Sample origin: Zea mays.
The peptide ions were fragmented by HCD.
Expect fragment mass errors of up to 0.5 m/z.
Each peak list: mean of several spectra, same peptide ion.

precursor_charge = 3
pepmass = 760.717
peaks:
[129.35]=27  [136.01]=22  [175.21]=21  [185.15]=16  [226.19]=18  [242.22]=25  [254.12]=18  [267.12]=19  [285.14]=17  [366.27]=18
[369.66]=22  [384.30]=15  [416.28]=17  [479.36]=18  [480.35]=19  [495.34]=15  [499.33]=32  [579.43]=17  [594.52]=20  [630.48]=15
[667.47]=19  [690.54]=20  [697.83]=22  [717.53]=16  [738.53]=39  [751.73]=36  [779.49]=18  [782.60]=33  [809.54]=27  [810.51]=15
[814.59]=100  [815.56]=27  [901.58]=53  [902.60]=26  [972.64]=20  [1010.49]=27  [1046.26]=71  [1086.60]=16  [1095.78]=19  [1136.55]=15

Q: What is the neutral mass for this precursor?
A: 2279.129 Da, from (m/z − 1.00728) × 3.

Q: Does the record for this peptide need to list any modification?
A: The answer is no.

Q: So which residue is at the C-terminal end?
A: Arginine (R).

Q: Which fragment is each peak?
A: y1 at 175.21, b2-H2O at 267.12, b2 at 285.14, b3-H2O at 366.27, b3 at 384.30, y4 at 416.28, b4 at 499.33, y6 at 630.48, b6 at 667.47, b15++ at 690.54, y7 at 717.53, b7 at 738.53, b17++ at 782.60, b8 at 809.54, b8 iso1 at 810.51, y8 at 814.59, y8 iso1 at 815.56, y9 at 901.58, y9 iso1 at 902.60, y10 at 972.64, b11 at 1010.49, y11 at 1086.60

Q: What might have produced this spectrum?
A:
* HFVDPAAASGGPSNASPSLTGLAR (99%)

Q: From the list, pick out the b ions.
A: b2, b3, b4, b6, b7, b8, b11, b15 and b17.

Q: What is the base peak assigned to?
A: The signal at m/z 814.59 corresponds to y8, namely the last 8 residues (PSLTGLAR), charge 1+.

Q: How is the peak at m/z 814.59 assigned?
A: m/z: 814.59 | Ion: y8 | Description: the last 8 residues (PSLTGLAR), charge 1+

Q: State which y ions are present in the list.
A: y1, y4, y6, y7, y8, y9, y10 and y11.